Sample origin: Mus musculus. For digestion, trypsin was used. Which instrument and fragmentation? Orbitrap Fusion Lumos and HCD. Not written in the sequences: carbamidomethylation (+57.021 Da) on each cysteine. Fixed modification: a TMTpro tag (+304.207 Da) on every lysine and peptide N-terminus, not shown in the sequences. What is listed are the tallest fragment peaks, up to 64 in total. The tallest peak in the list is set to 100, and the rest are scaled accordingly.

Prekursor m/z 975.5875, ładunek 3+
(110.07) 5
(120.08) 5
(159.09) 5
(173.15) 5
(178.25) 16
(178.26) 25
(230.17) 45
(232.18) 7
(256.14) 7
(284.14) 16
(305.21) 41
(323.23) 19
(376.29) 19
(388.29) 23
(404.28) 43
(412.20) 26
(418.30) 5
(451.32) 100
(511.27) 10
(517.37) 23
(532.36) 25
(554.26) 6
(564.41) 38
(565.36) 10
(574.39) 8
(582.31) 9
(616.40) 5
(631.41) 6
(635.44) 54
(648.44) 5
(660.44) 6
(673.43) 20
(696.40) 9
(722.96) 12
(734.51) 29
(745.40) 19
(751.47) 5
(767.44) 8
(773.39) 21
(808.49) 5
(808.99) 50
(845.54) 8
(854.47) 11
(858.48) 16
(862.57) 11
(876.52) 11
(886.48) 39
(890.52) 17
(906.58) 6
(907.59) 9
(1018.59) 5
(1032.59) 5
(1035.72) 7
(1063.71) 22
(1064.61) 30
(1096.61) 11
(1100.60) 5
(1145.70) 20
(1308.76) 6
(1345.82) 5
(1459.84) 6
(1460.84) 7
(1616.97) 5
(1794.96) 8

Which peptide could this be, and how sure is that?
{"VIGGKPANVGDYPWQVAIK": 0.90}

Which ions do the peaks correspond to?
451.32 y1, 564.41 y2, 635.44 y3, 734.51 y4, 862.57 y5, 1145.70 y7, 1308.76 y8, 404.28 b1, 517.37 b2, 574.39 b3, 631.41 b4, 1063.71 b5, 532.36 b5^2, 616.40 b7^2, 673.43 b8^2, 722.96 b9^2, 751.47 b10^2, 1616.97 b11, 808.99 b11^2, 890.52 b12^2, 845.54 y5-NH3, 376.29 a1, 1035.72 a5, 256.14 internal PW-CO, 284.14 internal PW, 412.20 internal PWQ, 511.27 internal PWQV, 554.26 internal PANVGD, 582.31 internal PWQVA, 660.44 internal IGGK, 159.09 imm(W), 305.21 whole tag